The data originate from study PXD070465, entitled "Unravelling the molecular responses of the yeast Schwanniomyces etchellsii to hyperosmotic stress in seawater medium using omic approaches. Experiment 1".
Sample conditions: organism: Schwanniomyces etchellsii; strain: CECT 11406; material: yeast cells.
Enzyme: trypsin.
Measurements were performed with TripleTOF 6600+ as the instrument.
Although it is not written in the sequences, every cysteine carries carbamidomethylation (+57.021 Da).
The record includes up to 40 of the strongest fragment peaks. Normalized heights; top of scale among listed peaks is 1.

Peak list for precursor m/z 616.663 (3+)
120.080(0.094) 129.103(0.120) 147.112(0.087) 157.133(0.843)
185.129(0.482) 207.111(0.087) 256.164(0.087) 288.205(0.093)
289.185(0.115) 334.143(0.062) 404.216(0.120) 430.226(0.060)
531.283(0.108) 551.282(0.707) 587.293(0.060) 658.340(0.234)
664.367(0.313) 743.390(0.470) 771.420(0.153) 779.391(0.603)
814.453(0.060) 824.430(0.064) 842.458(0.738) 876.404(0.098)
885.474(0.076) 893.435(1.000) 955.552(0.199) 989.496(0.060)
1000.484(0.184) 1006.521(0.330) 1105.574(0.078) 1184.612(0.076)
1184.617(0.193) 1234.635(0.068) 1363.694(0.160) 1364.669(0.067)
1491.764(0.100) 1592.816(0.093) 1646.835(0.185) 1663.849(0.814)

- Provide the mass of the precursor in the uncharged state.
  1846.967 Da, where the mass equals 3 times (m/z − 1.00728).

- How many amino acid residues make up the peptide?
  17 residues.

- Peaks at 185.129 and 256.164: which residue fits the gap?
  The difference is 71.035, which corresponds to alanine (A), residue mass 71.037.

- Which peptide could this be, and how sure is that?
  1. ALATKEEVLNDIFDAAK | 0.99

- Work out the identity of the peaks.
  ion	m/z
immonium F	120.080
y1-H2O	129.103
y1	147.112
a2	157.133
b2	185.129
b3	256.164
y3	289.185
y4	404.216
internal ATKE	430.226
y5	551.282
y6	664.367
b7	743.390
y7	779.391
b8	842.458
y8-NH3	876.404
y8	893.435
b9	955.552
y9-NH3	989.496
y9	1006.521
y10	1105.574
b11	1184.617
y11	1234.635
y12	1363.694
y13	1491.764
y14	1592.816
y15-NH3	1646.835
y15	1663.849

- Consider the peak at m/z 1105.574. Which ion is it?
  m/z 1105.574: y10, the last 10 residues (VLNDIFDAAK), charge 1+.